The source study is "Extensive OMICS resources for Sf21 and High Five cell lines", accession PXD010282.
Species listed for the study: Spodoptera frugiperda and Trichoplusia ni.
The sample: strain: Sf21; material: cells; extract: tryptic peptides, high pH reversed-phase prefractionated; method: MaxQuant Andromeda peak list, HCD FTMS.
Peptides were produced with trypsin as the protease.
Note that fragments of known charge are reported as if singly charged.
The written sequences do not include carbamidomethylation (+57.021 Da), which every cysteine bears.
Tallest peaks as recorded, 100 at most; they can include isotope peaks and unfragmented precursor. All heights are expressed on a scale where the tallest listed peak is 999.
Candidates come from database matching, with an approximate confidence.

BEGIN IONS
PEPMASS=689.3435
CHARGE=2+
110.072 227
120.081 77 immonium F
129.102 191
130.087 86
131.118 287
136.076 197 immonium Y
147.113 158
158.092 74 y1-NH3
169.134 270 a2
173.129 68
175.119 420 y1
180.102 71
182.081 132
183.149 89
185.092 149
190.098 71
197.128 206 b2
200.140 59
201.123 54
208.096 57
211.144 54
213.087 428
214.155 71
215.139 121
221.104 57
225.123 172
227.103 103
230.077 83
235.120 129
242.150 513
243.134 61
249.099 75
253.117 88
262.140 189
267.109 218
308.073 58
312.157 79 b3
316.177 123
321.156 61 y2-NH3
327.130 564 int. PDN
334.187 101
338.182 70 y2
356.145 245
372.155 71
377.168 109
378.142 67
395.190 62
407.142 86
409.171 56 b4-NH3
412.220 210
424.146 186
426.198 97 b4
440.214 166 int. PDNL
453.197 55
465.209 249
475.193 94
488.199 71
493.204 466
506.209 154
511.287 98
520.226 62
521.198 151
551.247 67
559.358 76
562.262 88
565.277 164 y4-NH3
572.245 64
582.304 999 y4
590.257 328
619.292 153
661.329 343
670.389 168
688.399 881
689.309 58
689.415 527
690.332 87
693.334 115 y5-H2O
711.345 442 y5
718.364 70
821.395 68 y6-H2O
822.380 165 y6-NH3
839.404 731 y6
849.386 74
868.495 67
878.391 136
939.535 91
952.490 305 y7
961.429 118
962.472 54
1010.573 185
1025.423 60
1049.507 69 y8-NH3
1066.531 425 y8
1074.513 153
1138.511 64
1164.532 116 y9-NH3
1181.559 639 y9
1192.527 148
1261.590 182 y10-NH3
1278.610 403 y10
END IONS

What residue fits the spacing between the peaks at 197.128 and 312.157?
Gap 115.029: aspartate (D), residue mass 115.027.

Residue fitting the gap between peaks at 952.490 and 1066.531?
It works out to 114.041, which fits asparagine (N) (residue mass 114.043).

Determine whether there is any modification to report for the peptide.
Modifications to report: none.

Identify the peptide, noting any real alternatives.
VPDNLQEPFYR 99%